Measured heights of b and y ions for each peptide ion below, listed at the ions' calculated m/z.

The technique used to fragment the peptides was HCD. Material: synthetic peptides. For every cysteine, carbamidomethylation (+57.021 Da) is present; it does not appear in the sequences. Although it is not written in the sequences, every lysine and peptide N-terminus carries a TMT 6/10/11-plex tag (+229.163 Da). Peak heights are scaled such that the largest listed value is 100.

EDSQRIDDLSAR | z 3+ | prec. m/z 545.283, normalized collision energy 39
175.119, 100 y1
246.156, 10 y2
333.188, 16 y3
359.213, 21 b1
423.219, 17 b5^2
446.272, 90 y4
474.240, 79 b2
537.275, 36 b7^2
561.299, 60 y5
580.805, 32 y10^2
594.788, 92 b8^2
638.318, 8 y11^2
651.330, 11 b9^2
676.326, 45 y6
689.330, 20 b4
694.846, 8 b10^2
730.365, 4 b11^2
789.410, 28 y7

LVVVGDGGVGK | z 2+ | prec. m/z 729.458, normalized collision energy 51
343.254, 100 b1
376.276, 7 y1
433.297, 14 y2
442.323, 55 b2
532.366, 2 y3
541.391, 14 b3
589.387, 2 y4
640.460, 2 b4
646.409, 7 y5
812.508, 1 b6
818.457, 1 y7

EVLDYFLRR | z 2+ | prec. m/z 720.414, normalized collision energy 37
175.119, 88 y1
331.220, 13 y2
359.213, 33 b1
377.722, 2 y5^2
444.304, 1 y3
458.281, 21 b2
541.311, 4 y8^2
571.365, 13 b3
591.373, 1 y4
633.358, 19 b8^2
686.392, 100 b4
754.436, 32 y5
849.456, 30 b5
869.463, 3 y6
982.547, 3 y7
996.524, 27 b6
1081.615, 7 y8
1109.608, 17 b7
1265.709, 29 b8

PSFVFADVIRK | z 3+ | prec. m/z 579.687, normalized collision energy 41
266.692, 3 y2^2
323.234, 3 y3^2
372.768, 100 y4^2
376.276, 56 y1
414.255, 13 b2
430.282, 4 y5^2
465.800, 2 y6^2
532.377, 3 y2
539.335, 5 y7^2
561.323, 33 b3
588.869, 6 y8^2
660.392, 46 b4
662.403, 8 y9^2
681.393, 4 b10^2
705.919, 10 y10^2
744.529, 9 y4
807.460, 13 b5
859.556, 4 y5
878.497, 5 b6
930.593, 9 y6
993.524, 39 b7
1077.662, 14 y7
1092.593, 4 b8
1176.730, 6 y8
1205.677, 2 b9
1323.799, 2 y9
1410.831, 3 y10

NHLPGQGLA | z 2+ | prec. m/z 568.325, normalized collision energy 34
203.139, 4 y2
344.213, 8 b1
346.208, 4 b4^2
374.719, 9 b5^2
388.219, 2 y4
438.748, 27 b6^2
467.259, 88 b7^2
481.272, 60 b2
523.801, 7 b8^2
542.293, 29 y6
594.356, 100 b3
655.377, 2 y7
691.409, 2 b4
748.430, 5 b5
876.489, 5 b6
933.510, 7 b7

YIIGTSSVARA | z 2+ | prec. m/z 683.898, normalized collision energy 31
246.156, 6 y2
393.234, 100 b1
416.262, 3 y4
503.294, 9 y5
506.318, 81 b2
590.326, 6 y6
619.402, 53 b3
639.374, 75 b10^2
676.423, 19 b4
691.373, 12 y7
748.395, 66 y8
777.471, 12 b5
861.479, 72 y9
864.503, 6 b6
951.535, 22 b7
974.563, 62 y10
1050.603, 9 b8
1121.640, 9 b9

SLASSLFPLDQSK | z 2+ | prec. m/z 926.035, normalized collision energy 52
317.202, 100 b1
376.276, 13 y1
430.286, 50 b2
463.308, 9 y2
501.323, 40 b3
588.355, 30 b4
591.366, 5 y3
675.387, 17 b5
706.393, 2 y4
788.472, 2 b6

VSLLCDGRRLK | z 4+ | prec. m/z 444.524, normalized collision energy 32
286.866, 100 y5^3
323.234, 3 y3^2
325.208, 6 y6^3
329.239, 6 b1
376.276, 7 y1
378.552, 3 y7^3
416.271, 26 b2
429.578, 6 b9^3
429.795, 6 y5^2
453.941, 1 y9^3
467.273, 1 b10^3
482.952, 8 y10^3
487.309, 4 y6^2
489.360, 6 y2
529.355, 46 b3
565.813, 1 b8^2
567.324, 8 y7^2
623.866, 4 y8^2
642.439, 14 b4
723.924, 6 y10^2
802.469, 2 b5
917.496, 25 b6